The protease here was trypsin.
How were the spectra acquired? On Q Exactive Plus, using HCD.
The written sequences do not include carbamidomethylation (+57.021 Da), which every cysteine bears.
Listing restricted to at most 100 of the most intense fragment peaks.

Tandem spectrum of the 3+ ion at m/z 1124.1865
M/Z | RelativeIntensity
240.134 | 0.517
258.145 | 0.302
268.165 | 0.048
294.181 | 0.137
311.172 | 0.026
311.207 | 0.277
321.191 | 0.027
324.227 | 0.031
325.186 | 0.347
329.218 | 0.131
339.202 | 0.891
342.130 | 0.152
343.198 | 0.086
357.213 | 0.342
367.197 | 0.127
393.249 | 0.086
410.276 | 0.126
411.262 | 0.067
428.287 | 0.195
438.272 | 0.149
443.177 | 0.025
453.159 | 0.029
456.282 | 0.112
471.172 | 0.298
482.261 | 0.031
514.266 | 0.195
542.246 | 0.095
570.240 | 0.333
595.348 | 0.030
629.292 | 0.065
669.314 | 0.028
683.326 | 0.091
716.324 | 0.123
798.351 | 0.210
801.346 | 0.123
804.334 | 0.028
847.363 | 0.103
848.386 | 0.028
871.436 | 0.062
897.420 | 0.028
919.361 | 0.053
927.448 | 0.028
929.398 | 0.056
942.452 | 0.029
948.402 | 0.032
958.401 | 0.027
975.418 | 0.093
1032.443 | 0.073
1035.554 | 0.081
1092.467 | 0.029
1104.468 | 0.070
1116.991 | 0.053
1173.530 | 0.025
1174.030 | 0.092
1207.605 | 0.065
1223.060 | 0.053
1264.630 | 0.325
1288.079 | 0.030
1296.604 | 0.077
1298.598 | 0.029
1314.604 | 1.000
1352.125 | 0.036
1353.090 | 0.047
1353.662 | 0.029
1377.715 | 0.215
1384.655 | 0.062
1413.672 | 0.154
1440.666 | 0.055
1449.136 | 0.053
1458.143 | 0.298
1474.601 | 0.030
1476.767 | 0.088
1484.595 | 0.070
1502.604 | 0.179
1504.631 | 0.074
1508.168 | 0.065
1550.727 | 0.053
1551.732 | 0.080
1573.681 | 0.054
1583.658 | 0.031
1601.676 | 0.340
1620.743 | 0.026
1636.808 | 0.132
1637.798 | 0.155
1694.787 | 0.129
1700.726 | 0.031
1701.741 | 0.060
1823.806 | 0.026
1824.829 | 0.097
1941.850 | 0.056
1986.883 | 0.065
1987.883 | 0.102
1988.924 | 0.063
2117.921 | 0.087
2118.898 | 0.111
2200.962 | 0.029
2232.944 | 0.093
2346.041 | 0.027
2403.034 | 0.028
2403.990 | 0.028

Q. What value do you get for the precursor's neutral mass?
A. (m/z − 1.00728) × 3 = 3369.538 Da.

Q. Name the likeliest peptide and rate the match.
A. GLSVVPDEEVIDMYEGSHVPLEQMSDFYGK
Confidence: 99%

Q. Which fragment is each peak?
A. 240.134 is b3-H2O | 258.145 is b3 | 329.218 is a4 | 339.202 is b4-H2O | 342.130 is PDE internal | 357.213 is b4 | 367.197 is y3 | 428.287 is a5 | 438.272 is b5-H2O | 456.282 is b5 | 471.172 is PDEE internal | 514.266 is y4 | 570.240 is PDEEV internal | 629.292 is y5 | 683.326 is PDEEVI internal | 716.324 is y6 | 847.363 is y7 | 958.401 is y8-NH3 | 975.418 is y8 | 1104.468 is y9 | 1116.991 is y19++ | 1173.530 is y20++ | 1223.060 is y21++ | 1296.604 is y11-H2O | 1314.604 is y11 | 1384.655 is b13 | 1413.672 is y12 | 1449.136 is y25-H2O++ | 1458.143 is y25++ | 1550.727 is y13 | 1551.732 is y13 isotope | 1620.743 is y14-NH3 | 1694.787 is y15 | 1823.806 is y16 | 1986.883 is y17 | 1987.883 is y17 isotope | 2117.921 is y18 | 2232.944 is y19 | 2346.041 is y20
Apparently also in the isolation window: LGITNLCVIGGDGSLTGANLFR (2+), giving 1035.554 is y10 | 1207.605 is y12 | 1264.630 is y13 | 1377.715 is y14 | 1636.808 is y16